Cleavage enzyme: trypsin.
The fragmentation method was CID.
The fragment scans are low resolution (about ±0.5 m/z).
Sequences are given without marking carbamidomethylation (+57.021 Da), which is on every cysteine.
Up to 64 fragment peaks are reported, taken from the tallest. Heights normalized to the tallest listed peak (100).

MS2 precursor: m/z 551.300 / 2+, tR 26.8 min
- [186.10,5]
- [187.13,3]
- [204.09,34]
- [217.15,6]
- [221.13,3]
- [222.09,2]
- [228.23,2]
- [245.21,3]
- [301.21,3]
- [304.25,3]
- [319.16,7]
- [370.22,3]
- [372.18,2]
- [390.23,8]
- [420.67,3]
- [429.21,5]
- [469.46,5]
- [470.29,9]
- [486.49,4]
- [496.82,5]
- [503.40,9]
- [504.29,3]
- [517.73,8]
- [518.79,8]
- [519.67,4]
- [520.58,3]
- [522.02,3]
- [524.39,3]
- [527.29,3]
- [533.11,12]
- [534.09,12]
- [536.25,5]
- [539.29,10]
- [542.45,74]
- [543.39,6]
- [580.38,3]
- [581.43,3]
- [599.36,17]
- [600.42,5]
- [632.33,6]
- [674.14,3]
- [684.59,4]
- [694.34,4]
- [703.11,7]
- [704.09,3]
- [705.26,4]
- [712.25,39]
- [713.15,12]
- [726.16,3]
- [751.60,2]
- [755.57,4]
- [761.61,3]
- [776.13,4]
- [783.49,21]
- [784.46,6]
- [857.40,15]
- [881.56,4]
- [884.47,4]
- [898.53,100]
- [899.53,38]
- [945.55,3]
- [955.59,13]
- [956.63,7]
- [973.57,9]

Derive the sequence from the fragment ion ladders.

The neutral mass of the precursor (m/z 551.300, 2+) is 1100.585 Da.

In the y series, reading runs from the C-terminus and begins at water plus a proton (19.018):
y2 204.09: +185.07 = a gap, perhaps A + N, or G + K/Q
y3 319.16: +115.07 = D
y4 390.23: +71.07 = A
y5 503.40: +113.17 = L/I
y6 632.33: +128.93 = E
y(n) 945.55: +313.22 = a gap (residues unknown)
Step from the last y ion to MH+: 156.04 = R

b ions in order from the N-terminus, measured from a proton (1.007):
b2 228.23: +227.22 = a gap, perhaps A + R, or K/Q + V, or L/I + N
b4 470.29: +242.06 = a gap, perhaps E + L/I, or K/Q + N
b5 599.36: +129.07 = E
b6 712.25: +112.89 = L/I
b7 783.49: +71.24 = A
b8 898.53: +115.04 = D
b9 955.59: +57.06 = G
How far from the last b ion to MH+ minus water? 127.99 = K/Q

Across the two ladders, b 228.23 to the complement of y 945.55: 71.18 = A

From these steps alone: RA[242.06 Da]ELADG(K/Q). I and L are not distinguished.

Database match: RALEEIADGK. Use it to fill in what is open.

242.06 Da is LE, whose residues add up to 242.127.
The peptide's calculated mass is 1100.583 Da.

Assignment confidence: very strong
Assigned peaks: y2 204.09, b2 228.23, y3-H2O 301.21, y3 319.16, y4 390.23, b4 470.29, y5 503.40, y5 isotope 504.29, parent-H2O++ 542.45, b5 599.36, b5 isotope 600.42, y6 632.33, b6-H2O 694.34, b6 712.25, b6 isotope 713.15, b7 783.49, b7 isotope 784.46, y8-NH3 857.40, b8-NH3 881.56, b8 898.53, b8 isotope 899.53, y9 945.55, b9 955.59, b9 isotope 956.63